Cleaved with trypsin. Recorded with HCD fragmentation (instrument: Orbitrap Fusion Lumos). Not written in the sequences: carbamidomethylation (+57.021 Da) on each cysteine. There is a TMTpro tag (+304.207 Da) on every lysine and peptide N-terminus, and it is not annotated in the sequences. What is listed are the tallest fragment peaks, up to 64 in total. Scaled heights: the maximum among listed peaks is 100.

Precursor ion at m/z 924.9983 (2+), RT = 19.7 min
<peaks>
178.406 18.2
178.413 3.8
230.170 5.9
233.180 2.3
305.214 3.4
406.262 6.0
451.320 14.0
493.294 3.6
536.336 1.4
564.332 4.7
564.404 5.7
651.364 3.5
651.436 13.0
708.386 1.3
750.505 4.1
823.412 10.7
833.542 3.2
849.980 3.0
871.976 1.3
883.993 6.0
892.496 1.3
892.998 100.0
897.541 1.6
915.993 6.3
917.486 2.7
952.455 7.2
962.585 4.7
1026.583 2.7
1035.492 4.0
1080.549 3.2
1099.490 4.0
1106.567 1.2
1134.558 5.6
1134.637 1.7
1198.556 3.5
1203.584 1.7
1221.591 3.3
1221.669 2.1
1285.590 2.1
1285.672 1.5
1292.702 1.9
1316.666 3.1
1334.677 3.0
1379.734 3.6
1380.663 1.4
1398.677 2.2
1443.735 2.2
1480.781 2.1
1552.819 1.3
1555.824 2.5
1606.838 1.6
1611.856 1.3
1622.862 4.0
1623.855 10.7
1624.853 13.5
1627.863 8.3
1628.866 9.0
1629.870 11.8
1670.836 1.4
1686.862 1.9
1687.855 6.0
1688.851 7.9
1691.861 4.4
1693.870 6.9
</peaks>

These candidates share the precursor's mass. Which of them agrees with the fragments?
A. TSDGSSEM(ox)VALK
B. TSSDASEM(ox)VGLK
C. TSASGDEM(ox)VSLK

It is C, TSASGDEM(ox)VSLK.

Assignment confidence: 0.99
Annotated peaks: 305.214 [whole tag], 406.262 [b1], 451.320 [y1], 493.294 [b2], 536.336 [a3], 564.332 [b3], 564.404 [y2], 651.364 [b4], 651.436 [y3], 708.386 [b5], 750.505 [y4], 823.412 [b6], 833.542 [y5-CH4SO], 892.998 [parent-CH4SO^2+], 897.541 [y5], 915.993 [parent-H2O^2+], 952.455 [b7], 962.585 [y6-CH4SO], 1026.583 [y6], 1035.492 [b8-CH4SO], 1099.490 [b8], 1134.558 [b9-CH4SO], 1134.637 [y8-CH4SO], 1198.556 [b9], 1221.591 [b10-CH4SO], 1221.669 [y9-CH4SO], 1285.590 [b10], 1285.672 [y9], 1292.702 [y10-CH4SO], 1334.677 [b11-CH4SO], 1379.734 [y11-CH4SO], 1380.663 [b11-H2O], 1398.677 [b11], 1443.735 [y11]